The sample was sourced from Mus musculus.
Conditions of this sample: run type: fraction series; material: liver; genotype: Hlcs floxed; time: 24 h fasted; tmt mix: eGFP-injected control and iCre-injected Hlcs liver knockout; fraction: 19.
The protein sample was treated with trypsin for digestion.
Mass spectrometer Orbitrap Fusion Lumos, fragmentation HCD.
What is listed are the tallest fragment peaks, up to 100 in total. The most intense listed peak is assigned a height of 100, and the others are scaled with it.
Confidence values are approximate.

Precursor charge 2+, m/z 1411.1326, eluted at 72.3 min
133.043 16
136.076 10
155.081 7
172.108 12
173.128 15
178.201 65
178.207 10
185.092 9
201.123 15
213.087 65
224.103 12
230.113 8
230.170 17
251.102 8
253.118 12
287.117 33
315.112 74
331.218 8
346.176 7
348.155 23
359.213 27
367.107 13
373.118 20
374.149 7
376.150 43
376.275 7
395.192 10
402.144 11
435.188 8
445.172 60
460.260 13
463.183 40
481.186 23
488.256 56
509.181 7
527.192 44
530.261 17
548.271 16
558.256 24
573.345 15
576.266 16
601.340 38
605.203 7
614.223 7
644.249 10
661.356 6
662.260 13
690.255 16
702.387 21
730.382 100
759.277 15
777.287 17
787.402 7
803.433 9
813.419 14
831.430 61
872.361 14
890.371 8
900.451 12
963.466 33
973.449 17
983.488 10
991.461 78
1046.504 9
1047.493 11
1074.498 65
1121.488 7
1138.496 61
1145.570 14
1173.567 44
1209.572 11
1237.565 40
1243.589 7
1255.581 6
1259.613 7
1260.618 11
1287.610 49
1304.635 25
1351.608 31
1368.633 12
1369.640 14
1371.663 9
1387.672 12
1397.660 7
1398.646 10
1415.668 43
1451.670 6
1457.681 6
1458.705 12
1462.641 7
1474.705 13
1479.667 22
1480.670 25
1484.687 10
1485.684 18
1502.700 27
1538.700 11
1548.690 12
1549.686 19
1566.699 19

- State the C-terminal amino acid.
  F = phenylalanine.

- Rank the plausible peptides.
  [TMT6plex]-EELETC[Carbamidomethyl]M[Oxidation]VNQSPGC[Carbamidomethyl]PDYSILSF, probability 99%

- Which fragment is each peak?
  133.04 [Imm-C(cam)], 136.08 [Imm-Y], 230.17 [tag ion], 253.12 [y2], 315.11 [internal PGC[Carbamidomethyl]], 331.22 [a1], 359.21 [b1], 373.12 [internal C[Carbamidomethyl]PD], 376.15 [internal PDY], 402.14 [internal SPGC[Carbamidomethyl]], 460.26 [a2], 463.18 [internal PDYS], 488.26 [b2], 527.19 [internal PGC[Carbamidomethyl]PD], 573.35 [a3], 576.27 [internal PDYSI], 601.34 [b3], 690.26 [internal PGC[Carbamidomethyl]PDY], 702.39 [a4], 730.38 [b4], 803.43 [a5], 813.42 [b5-H2O], 831.43 [b5], 963.47 [a6], 973.45 [b6-H2O], 991.46 [b6], 1074.50 [b7-CH4SO], 1138.50 [b7], 1173.57 [b8-CH4SO], 1209.57 [a8], 1237.57 [b8], 1287.61 [b9-CH4SO], 1351.61 [b9], 1415.67 [b10-CH4SO], 1451.67 [a10], 1462.64 [b10-NH3], 1479.67 [b10], 1480.67 [b10+i], 1502.70 [b11-CH4SO], 1538.70 [a11], 1548.69 [b11-H2O], 1549.69 [b11-NH3], 1566.70 [b11]